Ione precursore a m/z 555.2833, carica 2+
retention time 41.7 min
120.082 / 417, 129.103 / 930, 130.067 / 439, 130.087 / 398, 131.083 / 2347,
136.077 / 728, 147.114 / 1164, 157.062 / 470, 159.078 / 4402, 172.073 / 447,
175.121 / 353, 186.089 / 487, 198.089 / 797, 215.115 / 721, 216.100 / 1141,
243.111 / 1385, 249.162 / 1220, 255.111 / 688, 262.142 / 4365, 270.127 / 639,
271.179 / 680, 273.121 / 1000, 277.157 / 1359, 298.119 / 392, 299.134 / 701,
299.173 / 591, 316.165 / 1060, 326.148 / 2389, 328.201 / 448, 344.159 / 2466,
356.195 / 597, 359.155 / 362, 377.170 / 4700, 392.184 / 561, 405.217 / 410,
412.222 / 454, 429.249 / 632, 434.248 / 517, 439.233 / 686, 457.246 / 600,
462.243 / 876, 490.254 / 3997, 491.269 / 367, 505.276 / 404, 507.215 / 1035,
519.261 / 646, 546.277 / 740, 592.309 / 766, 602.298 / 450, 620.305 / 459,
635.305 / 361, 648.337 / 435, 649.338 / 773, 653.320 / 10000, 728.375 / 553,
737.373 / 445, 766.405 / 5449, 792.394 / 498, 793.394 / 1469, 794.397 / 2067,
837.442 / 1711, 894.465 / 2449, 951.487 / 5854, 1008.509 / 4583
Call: TGGGAIYIDDK
Match confidence: firm, 99%
Modifications: none
Molecular formula: C48H76N12O18
Error: +10.8 ppm
Matched intensity: 82%
Backbone bonds with an ion: 10 of 10
Assigned peaks:
y1-H2O: 129.103
y1-NH3: 130.087
a2: 131.083
imm(Y): 136.077
y1: 147.114
b2: 159.078
internal GGG: 172.073
internal GGA: 186.089
b3-H2O: 198.089
b3: 216.100
internal GGGA: 243.111
internal IY-CO: 249.162
b4-H2O: 255.111
y2: 262.142
b4: 273.121
internal IY: 277.157
internal GGAI: 299.173
a5: 316.165
b5-H2O: 326.148
b5: 344.159
y3-H2O: 359.155
y3: 377.170
internal YID: 392.184
internal GAIY: 405.217
a6: 429.249
b6-H2O: 439.233
b6: 457.246
y4: 490.254
internal YIDD: 507.215
prec-H2O 2+: 546.277
b7-H2O: 602.298
b7: 620.305
y5-H2O: 635.305
y5: 653.320
y6: 766.405
y7: 837.442
y8: 894.465
y9: 951.487
y10: 1008.509

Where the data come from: The protease used was trypsin. Tandem mass spectra were obtained on Orbitrap Fusion Lumos by means of HCD fragmentation.